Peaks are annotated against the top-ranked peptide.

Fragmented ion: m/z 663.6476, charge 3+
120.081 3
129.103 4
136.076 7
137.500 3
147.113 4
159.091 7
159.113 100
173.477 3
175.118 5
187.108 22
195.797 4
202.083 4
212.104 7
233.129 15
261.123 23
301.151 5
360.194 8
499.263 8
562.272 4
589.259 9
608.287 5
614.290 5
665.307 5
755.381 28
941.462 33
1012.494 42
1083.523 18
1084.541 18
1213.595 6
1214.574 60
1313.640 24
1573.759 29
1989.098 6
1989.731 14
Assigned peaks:
a2 159.113
y11 1214.574
y9 1012.494
y8 941.462
y14 1573.759
y7 755.381
y12 1313.640
internal PY 261.123
b2 187.108
internal PY-CO 233.129
internal PYV 360.194
y4 499.263
imm. Y 136.076
imm. W 159.091
b3 301.151
y1-H2O 129.103
internal PYVMA 562.272
y1 147.113
Putative peptide: SVNDPYVMAAWGAQHNTK 99%
Calculated mass: 1987.9210 Da
Cleavages seen: 10 of 17
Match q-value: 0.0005
Protein match: Peroxiredoxin-5 (LOC113497711, A0A7E5VYL1)
Location: 107-124
Species: Trichoplusia ni
Precursor neutral mass: 1987.921 Da
Termini: one end was not made by the enzyme

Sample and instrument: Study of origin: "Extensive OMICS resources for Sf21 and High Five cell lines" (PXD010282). Organisms in this study: Spodoptera frugiperda and Trichoplusia ni. Sample conditions: strain: High Five; material: cells; extract: tryptic peptides, high pH reversed-phase prefractionated; method: MaxQuant Andromeda peak list, HCD FTMS. The peptides result from digestion with trypsin. Fragments with a clear isotope pattern were recalculated as singly charged ions.